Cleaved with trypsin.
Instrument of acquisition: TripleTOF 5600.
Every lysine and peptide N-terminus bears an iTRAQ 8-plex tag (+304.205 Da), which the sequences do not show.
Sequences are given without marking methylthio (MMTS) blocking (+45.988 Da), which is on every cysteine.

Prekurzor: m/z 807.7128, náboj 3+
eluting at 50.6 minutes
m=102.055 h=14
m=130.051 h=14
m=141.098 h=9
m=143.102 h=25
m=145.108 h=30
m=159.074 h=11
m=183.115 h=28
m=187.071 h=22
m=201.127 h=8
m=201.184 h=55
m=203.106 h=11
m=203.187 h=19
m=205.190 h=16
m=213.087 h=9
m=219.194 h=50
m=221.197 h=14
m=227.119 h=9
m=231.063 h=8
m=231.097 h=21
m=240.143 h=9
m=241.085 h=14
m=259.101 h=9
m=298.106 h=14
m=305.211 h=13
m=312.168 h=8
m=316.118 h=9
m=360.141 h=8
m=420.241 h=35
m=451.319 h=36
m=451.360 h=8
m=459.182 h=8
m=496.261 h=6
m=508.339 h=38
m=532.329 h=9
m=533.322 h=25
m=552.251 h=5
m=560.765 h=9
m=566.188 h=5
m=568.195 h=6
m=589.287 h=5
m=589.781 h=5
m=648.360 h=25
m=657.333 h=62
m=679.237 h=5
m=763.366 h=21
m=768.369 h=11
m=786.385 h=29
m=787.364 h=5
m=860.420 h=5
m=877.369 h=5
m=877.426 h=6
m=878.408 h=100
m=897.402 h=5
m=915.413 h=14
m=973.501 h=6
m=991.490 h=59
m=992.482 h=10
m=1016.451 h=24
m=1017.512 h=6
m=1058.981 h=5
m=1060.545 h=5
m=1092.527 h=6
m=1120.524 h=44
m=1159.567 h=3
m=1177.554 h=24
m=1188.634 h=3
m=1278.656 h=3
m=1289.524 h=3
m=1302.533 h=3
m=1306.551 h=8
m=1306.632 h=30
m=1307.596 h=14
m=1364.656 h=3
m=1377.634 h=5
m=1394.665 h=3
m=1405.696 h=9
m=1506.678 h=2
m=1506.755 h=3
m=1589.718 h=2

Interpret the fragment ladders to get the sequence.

From precursor m/z 807.7128 and charge 3+, the neutral mass comes to 2420.117 Da.

y series read C-terminus first; origin at water plus a proton (19.018):
y1 451.319: +432.301 = K(+304.21)
y2 508.339: +57.020 = G
y3 657.333: +148.994 = C(+45.99)
y4 786.385: +129.052 = E
y5 915.413: +129.028 = E
y6 1016.451: +101.038 = T
Difference between MH+ and the last y ion: 1404.67 = a gap, not read here

In the b series, reading runs from the N-terminus and begins at a proton (1.007):
b1 420.241: +419.234 = D with the terminal +304.21
b2 533.322: +113.081 = L/I
b3 648.360: +115.038 = D
b5 878.408: +230.048 = a gap consistent with D + D
b6 991.490: +113.082 = L/I
b7 1120.524: +129.034 = E
b8 1177.554: +57.030 = G

The complement of y 1016.451 lies 228.13 from b 1177.554: perhaps D + L/I, or E + V (order unknown)

Putting the steps together: DLD(230.048 Da)LEG(228.13 Da)TEECGK. This is not a full sequence. L is written for L/I.

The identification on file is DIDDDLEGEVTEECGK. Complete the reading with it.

DD accounts for the 230.048 gap (calc. 230.054).
EV accounts for the 228.13 gap (calc. 228.111).
The whole peptide comes to 2420.118 Da, against 2420.117 measured.

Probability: 99%
Assigned peaks:
451.319 → y1
508.339 → y2
657.333 → y3
786.385 → y4
915.413 → y5
1016.451 → y6
420.241 → b1
533.322 → b2
648.360 → b3
763.366 → b4
878.408 → b5
991.490 → b6
1120.524 → b7
1177.554 → b8
768.369 → y4-18
897.402 → y5-18
187.071 → int(EG)
213.087 → int(TE-18)
231.063 → int(DD)
231.097 → int(TE)
360.141 → int(TEE)
102.055 → imm E
305.211 → intact tag